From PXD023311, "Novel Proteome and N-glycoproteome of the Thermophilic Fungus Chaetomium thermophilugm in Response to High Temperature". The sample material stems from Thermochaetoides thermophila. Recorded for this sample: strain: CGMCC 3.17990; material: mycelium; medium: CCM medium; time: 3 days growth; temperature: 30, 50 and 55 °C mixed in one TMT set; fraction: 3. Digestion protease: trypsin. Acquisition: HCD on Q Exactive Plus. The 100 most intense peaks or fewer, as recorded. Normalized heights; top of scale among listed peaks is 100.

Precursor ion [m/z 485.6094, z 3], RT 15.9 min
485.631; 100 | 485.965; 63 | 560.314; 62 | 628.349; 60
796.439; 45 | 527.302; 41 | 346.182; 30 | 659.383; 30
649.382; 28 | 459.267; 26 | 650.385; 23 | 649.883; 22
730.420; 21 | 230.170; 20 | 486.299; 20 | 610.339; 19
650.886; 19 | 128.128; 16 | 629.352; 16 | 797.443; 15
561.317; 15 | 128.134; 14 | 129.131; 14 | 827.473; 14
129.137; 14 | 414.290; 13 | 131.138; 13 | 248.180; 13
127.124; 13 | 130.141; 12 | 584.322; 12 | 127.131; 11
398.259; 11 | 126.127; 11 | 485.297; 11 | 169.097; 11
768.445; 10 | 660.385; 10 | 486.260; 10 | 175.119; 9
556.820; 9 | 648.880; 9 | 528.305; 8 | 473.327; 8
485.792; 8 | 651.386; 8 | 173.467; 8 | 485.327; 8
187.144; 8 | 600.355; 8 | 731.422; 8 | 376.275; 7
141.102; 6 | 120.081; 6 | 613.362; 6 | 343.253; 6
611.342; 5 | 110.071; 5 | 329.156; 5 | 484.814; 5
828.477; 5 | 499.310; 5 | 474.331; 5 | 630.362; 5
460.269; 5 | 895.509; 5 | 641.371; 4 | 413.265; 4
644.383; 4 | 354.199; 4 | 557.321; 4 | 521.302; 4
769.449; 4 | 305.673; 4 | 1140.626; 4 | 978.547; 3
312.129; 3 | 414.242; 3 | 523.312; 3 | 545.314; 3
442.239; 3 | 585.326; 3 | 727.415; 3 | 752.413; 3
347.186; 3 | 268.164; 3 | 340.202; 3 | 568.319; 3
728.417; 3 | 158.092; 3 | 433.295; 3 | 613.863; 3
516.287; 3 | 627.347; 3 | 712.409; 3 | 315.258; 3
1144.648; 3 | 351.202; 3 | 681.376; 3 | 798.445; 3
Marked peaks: 175.12 -> y1 +R, 346.18 -> y3 +GN, 459.27 -> y4 +L, 560.31 -> y5 +T, 659.38 -> y6 +V, 730.42 -> y7 +A, 827.47 -> y8 +P, 414.24 -> y8++, 398.26 -> b2 +[TMT6plex]-PA, 527.30 -> b3 +E, 628.35 -> b4 +T, 796.44 -> b6 +PA, 895.51 -> b7 +V, 158.09 -> y1-NH3, 329.16 -> y3-NH3, 442.24 -> y4-NH3, 641.37 -> y6-H2O, 712.41 -> y7-H2O, 610.34 -> b4-H2O, 978.55 -> b8-H2O, 499.31 -> a3, 600.36 -> a4, 768.45 -> a6, 141.10 -> internal PA-CO, 169.10 -> internal PA, 268.16 -> internal PAV, 230.17 -> tag ion, 126.13 -> reporter ion, 127.12 -> reporter ion, 127.13 -> reporter ion, 128.13 -> reporter ion, 128.13 -> reporter ion, 129.13 -> reporter ion, 129.14 -> reporter ion, 130.14 -> reporter ion, 131.14 -> reporter ion, 347.19 -> y3 13C, 460.27 -> y4 13C, 528.31 -> b3 13C, 561.32 -> y5 13C, 611.34 -> b4-H2O 13C, 629.35 -> b4 13C, 630.36 -> b4 13C2, 660.39 -> y6 13C, 731.42 -> y7 13C, 769.45 -> a6 13C, 797.44 -> b6 13C, 798.45 -> b6 13C2, 828.48 -> y8 13C
Hits:
1. [TMT6plex]-PAETPAVTLGNR (0.99)
Modified residues: a TMT 6/10/11-plex tag on the N-terminus | Share of listed intensity explained: 57% | Bond coverage: 9 of 11 | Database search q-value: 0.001 | Protein match: dihydrolipoyllysine-residue succinyltransferase (CTHT_0048180, G0SAX9) | Location: 176-187 | Observed mass: 1453.806 Da | Order not fixed by the main ion series: P1-A2, G10-N11